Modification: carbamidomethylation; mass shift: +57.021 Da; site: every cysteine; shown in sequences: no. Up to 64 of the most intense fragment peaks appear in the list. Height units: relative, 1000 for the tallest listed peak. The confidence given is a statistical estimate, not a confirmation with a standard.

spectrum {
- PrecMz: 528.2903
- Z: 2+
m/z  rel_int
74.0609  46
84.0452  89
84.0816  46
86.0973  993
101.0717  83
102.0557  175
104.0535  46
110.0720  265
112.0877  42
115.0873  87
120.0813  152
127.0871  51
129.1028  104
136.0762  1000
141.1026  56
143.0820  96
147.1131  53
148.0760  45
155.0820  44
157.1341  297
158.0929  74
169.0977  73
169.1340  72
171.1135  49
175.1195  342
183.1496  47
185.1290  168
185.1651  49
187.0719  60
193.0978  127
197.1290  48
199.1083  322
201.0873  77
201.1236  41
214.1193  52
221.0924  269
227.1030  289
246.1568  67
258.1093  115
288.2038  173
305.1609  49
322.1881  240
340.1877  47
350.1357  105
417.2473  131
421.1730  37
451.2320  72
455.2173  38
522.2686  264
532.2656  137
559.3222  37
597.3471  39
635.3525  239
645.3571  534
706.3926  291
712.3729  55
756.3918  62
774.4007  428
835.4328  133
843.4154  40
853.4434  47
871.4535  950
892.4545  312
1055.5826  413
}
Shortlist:
#1 LAPELDELR [0.99]
Modifications: none | Error: +0.2 ppm | Share of listed intensity explained: 46% | Cleavages seen: 6 of 8 | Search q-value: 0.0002 | Source protein: Mycocyclosin synthase (SRIMR7_00425, A0ABY3YTG3) | Species: Streptomyces rimosus | Neutral mass: 1054.566 Da | Residues whose order the peaks leave open: L1-A2, L5-D6
Annotation: imm(E-H2O) (84.0452); imm(L/I) (86.0973); imm(E) (102.0557); imm(R-NH3) (112.0877); a2 (157.1341); y1-NH3 (158.0929); y1 (175.1195); b2 (185.1290); y2 (288.2038); int PEL (340.1877); y3 (417.2473); int PELD (455.2173); y5 (645.3571); y6-H2O (756.3918); y6 (774.4007); y7-H2O (853.4434); y7 (871.4535); parent (1055.5826)

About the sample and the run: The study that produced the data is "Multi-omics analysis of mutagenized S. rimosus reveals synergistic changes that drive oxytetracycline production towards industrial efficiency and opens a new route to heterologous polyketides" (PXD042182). organism=Streptomyces rimosus subsp. rimosus. Sample details: material: cells. The peptides come from proteins digested with trypsin. Measurements were performed with Q Exactive HF as the instrument. Fragment peaks have been charge-reduced to 1+ wherever their charge could be determined.